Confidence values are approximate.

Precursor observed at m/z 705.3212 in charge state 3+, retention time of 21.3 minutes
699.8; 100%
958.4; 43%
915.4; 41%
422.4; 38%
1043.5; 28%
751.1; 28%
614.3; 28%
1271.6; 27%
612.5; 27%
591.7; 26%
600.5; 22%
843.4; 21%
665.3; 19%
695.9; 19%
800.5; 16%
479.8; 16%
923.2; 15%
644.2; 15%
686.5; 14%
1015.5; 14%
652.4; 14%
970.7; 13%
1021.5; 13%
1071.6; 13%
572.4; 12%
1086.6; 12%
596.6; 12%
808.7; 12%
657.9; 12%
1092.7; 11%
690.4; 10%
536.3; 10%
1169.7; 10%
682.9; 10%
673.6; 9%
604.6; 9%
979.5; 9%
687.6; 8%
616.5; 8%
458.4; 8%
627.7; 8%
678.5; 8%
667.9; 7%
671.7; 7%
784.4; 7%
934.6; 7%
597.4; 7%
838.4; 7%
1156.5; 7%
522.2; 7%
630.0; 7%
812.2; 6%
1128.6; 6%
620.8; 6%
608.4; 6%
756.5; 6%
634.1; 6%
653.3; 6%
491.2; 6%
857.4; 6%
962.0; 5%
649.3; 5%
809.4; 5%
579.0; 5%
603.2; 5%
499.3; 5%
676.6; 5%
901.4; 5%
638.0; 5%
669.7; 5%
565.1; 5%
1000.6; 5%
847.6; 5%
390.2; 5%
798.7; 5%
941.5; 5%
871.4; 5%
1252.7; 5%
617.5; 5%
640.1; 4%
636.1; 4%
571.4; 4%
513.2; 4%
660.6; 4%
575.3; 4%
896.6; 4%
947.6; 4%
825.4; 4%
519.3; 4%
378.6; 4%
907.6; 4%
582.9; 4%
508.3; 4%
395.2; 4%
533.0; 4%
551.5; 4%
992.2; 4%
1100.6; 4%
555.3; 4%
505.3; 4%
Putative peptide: LRNDDGEDQLDSAH[Carbamidomethyl]TTNR - likely
Precursor neutral mass: 2112.942 Da
Labelled peaks: y3 390.2, y6 756.5, y7 843.4, y7²⁺ 422.4, y8 958.4, y8²⁺ 479.8, y9 1071.6, y9²⁺ 536.3, y10²⁺ 600.5, y11²⁺ 657.9, y13²⁺ 751.1, y14²⁺ 808.7, y16²⁺ 923.2, b4 499.3, b5 614.3, b7 800.5, b8 915.4, b9 1043.5, b9²⁺ 522.2, b10 1156.5, b11 1271.6, b17²⁺ 970.7, precursor-H2O³⁺ 699.8

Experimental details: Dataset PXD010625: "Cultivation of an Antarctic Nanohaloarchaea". Conditions of this sample: run type: fraction series; organism: Candidatus Nanohaloarchaeum antarcticus with Halorubrum lacusprofundi (enrichment co-culture); material: cells (whole cell protein extract); extract: SDS-PAGE gel slice, in-gel trypsin digest; fraction: gel slice 52-95 kDa. Proteolytic enzyme: trypsin. Analysis was carried out on Orbitrap Fusion Lumos. Fragment tolerance: 0.5 m/z.